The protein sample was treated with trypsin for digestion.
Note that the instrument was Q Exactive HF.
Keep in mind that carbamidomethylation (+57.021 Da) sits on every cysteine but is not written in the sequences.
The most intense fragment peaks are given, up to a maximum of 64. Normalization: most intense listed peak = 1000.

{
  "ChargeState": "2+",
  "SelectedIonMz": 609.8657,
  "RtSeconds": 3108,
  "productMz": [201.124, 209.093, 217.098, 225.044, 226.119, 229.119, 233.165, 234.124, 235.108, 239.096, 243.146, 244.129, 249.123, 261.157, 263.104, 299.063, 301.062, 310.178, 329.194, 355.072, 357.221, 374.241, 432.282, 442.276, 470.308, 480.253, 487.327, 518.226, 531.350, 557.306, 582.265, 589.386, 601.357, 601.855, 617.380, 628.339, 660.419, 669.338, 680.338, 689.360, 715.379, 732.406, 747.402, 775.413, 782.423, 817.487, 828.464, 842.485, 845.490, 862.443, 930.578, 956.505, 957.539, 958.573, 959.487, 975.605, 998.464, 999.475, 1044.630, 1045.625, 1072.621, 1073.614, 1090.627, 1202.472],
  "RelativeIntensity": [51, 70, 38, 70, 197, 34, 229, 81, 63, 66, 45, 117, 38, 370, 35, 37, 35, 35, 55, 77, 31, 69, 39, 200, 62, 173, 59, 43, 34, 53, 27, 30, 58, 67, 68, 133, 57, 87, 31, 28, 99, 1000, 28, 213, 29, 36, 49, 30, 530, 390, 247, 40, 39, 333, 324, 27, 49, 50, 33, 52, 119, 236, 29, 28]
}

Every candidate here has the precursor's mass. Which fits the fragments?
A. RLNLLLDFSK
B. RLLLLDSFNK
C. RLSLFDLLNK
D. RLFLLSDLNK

C; RLSLFDLLNK.

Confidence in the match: 0.99
Marked peaks:
ion	m/z
y(2)	261.157
y(3)	374.241
y(4)	487.327
b(3)	357.221
b(4)	470.308
b(5)	617.380
b(6)	732.406
b(7)	845.490
b(8)	958.573
b(9)	1072.621
y(2)-H2O	243.146
y(2)-NH3	244.129
b(6)-NH3	715.379
b(7)-NH3	828.464
a(5)	589.386
a(8)	930.578
a(9)	1044.630
parent-NH3(2+)	601.357
internal-LS	201.124
internal-DL	229.119
internal-FD-CO	235.108
internal-FD	263.104
parent-NH3(2+) M+1	601.855
Likely co-fragmented peptide: LFPSFADIGPR (2+, m/z 610.33): y(3) 329.194, y(4) 442.276, y(5) 557.306, y(6) 628.339, y(7) 775.413, y(8) 862.443